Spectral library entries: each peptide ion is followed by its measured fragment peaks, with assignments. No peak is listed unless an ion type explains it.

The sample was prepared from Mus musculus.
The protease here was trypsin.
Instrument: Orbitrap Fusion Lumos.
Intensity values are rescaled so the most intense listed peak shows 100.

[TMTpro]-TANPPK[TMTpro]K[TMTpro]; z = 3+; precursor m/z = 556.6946
305.215 72 intact tag
378.268 10 a1
406.264 42 b1
451.324 51 y1
477.304 32 b2
490.841 14 y3^2+
539.371 55 y4^2+
563.347 20 a3
591.345 100 b3
688.402 11 b4
980.672 19 y3
1077.732 35 y4
Reliability: 0.99

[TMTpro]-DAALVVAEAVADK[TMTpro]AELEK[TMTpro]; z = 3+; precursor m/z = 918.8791
171.114 8 internal VA
305.216 29 intact tag
420.244 41 b1
451.323 44 y1
491.282 25 b2
534.322 10 a3
562.318 61 b3
580.368 12 y2
647.410 13 a4
663.419 18 y6^2+
675.402 100 b4
746.474 9 a5
756.455 7 y8^2+
774.470 94 b5
822.495 16 y4
873.538 35 b6
893.534 18 y5
944.580 16 b7
1031.583 7 b15^2+
1073.627 17 b8
1144.662 17 b9
1243.740 6 b10
1244.734 9 b10 iso1
1325.854 7 y6
1429.801 7 b12
Reliability: 0.99

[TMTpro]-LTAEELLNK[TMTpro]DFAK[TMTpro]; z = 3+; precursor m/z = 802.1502
305.215 88 intact tag
390.306 34 a1
418.301 85 b1
451.322 61 y1
519.349 34 b2
522.364 47 y2
572.381 12 b3-18
590.388 14 b3
665.905 22 y6^2+
669.428 84 y3
719.433 44 b4
778.983 14 y8^2+
784.460 37 y4
820.479 14 a5
848.470 100 b5
868.509 28 b10^2+
933.560 11 a6
961.569 57 b6
977.577 13 b12^2+
1074.650 32 b7
1188.681 22 b8
1330.776 15 y6
Reliability: 0.99

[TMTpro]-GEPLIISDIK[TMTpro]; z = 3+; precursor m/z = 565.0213
102.056 4 immonium E
201.126 6 internal IS
305.218 11 intact tag
451.324 57 y1
491.281 50 b2
588.338 14 b3
673.426 27 a4
679.433 9 y3
701.418 100 b4
766.464 15 y4
786.509 6 a5
814.505 29 b5
879.549 5 y5
Reliability: 0.99

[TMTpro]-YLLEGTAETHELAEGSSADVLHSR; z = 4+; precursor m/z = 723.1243
102.055 36 immonium E
110.072 92 immonium H
136.076 19 immonium Y
159.077 8 internal GT
175.119 21 y1
200.110 16 y3^2+
201.088 9 internal AE
239.115 17 internal TH
251.151 9 internal LH
256.651 11 y4^2+
262.153 23 y2
267.111 15 internal HE
274.105 7 internal EGS
305.215 13 intact tag
368.156 12 internal ETH
382.186 10 y3-17
399.211 52 y3
440.282 12 a1
468.280 72 b1
512.297 54 y4
581.364 100 b2
611.365 55 y5
694.450 54 b3
701.374 8 b10-18^2+
710.375 22 b10^2+
726.398 55 y6
774.900 54 b11^2+
797.431 27 y7
823.490 25 b4
831.440 29 b12^2+
866.963 24 b13^2+
880.509 12 b5
884.464 21 y8
931.486 9 b14^2+
959.999 10 b15^2+
971.500 9 y9
981.563 10 b6
1028.516 24 y10
1157.546 13 y11
1228.596 15 y12
1282.691 11 b9
1341.683 9 y13
1470.723 8 y14
Reliability: 0.99

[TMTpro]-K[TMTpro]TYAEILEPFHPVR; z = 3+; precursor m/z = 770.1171
110.072 100 immonium H
120.082 38 immonium F
136.076 38 immonium Y
175.121 36 y1
305.216 42 intact tag
354.216 13 y3-17
371.244 30 y3
501.322 12 b3^2+
508.301 14 y4
601.357 50 b5^2+
657.902 18 b6^2+
714.441 21 b7^2+
752.423 94 y6
778.965 14 b8^2+
881.468 16 y7
994.553 18 y8
1107.632 16 y9
1236.690 10 y10
Reliability: 0.99